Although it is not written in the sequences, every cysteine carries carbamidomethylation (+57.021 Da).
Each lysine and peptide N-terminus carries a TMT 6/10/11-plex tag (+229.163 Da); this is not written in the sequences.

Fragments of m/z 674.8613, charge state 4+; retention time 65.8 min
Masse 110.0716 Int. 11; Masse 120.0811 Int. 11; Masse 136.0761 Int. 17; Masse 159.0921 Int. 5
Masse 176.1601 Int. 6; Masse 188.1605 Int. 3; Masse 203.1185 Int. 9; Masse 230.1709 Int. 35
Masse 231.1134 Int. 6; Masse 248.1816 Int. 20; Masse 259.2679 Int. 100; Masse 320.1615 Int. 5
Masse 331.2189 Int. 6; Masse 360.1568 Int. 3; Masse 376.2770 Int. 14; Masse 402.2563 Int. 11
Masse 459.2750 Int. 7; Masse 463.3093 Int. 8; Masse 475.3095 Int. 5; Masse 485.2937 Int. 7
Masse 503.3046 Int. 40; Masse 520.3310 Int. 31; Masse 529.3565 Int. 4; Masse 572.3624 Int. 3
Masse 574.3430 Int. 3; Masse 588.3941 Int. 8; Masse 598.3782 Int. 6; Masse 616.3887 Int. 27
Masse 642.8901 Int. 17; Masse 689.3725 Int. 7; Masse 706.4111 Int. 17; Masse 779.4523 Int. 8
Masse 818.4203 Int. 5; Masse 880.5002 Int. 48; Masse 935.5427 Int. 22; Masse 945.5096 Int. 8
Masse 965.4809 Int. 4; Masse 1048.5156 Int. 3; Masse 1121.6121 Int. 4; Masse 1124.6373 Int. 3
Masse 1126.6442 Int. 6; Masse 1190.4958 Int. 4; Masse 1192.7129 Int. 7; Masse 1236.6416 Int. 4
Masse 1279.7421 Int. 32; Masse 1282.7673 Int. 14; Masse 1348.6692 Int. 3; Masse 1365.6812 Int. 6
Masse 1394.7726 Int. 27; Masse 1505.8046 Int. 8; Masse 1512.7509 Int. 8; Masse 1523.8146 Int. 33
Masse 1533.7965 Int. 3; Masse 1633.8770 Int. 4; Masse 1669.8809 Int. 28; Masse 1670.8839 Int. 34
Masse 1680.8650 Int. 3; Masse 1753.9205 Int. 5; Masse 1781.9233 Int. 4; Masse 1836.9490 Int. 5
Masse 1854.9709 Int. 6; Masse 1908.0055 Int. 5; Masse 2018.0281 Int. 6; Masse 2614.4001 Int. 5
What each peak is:
120.0811 imm F
136.0761 imm Y
159.0921 imm W
230.1709 cleaved tag
331.2189 b1
376.2770 y1
402.2563 b2
463.3093 y2
475.3095 a3
485.2937 b3-H2O
503.3046 b3
520.3310 y3
574.3430 int(SKE)
588.3941 a4
598.3782 b4-H2O
616.3887 b4
706.4111 y4
779.4523 b5
818.4203 y5-NH3
1192.7129 y6
1279.7421 y7
1505.8046 y9-NH3
1753.9205 y11-NH3
Putative peptide: TATIYM[Oxidation]TFENSKEWGSK
How sure: confident
Molecular formula: C113[13C]12H193N24[15N]3O36S
Precursor error: +0.9 ppm
Explained intensity: 39%
Cleavages seen: 11 of 16
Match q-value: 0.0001
Observed mass: 2695.416 Da
Order not shown by the fragments: M6-N10, K12-E13

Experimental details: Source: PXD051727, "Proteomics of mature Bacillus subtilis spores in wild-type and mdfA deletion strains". The sample was obtained from Bacillus subtilis PY79. Recorded for this sample: strain: PY79; material: mature spores; extract: high pH reversed-phase peptide fraction; fraction: 6. The digest was prepared with trypsin. MS instrument: Orbitrap Fusion.